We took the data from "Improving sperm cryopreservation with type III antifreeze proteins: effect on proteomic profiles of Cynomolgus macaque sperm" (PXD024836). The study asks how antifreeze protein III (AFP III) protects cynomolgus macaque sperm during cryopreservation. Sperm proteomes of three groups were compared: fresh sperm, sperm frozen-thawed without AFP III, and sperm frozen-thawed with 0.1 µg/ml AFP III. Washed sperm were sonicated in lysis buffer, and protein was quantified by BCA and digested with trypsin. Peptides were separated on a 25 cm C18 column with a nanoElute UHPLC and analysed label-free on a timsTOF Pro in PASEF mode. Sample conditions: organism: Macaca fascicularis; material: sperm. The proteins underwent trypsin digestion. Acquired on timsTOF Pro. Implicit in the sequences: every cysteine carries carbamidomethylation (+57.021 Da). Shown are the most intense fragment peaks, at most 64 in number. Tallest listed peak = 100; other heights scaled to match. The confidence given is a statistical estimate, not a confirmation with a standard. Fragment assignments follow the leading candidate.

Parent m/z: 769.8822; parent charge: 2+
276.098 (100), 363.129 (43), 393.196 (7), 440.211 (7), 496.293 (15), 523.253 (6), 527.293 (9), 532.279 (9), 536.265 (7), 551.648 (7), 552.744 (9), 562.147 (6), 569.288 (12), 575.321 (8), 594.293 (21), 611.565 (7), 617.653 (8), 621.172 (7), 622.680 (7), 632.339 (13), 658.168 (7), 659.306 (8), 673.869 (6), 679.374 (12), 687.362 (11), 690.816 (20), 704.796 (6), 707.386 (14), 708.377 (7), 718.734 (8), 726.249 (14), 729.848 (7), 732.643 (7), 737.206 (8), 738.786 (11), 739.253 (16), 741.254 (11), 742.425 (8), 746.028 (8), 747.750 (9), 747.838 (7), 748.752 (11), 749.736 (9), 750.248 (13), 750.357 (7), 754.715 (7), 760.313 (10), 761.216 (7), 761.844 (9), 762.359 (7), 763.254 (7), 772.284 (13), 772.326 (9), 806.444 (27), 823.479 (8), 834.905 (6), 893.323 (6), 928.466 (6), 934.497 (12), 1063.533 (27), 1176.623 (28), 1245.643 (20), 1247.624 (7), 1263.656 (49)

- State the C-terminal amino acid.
  That is cysteine (C).

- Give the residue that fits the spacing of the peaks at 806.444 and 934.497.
  Gap 128.053: glutamine (Q), residue mass 128.059.

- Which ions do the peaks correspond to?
  y2 at 276.098; y3 at 363.129; b6 at 594.293; b7 at 707.386; b8 at 806.444; b9 at 934.497; b10 at 1063.533; b10²⁺ at 532.279; b11 at 1176.623; b12 at 1263.656; b12²⁺ at 632.339; b12-H2O at 1245.643

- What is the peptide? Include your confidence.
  {"IATGHNIVQELSPC": "99%"}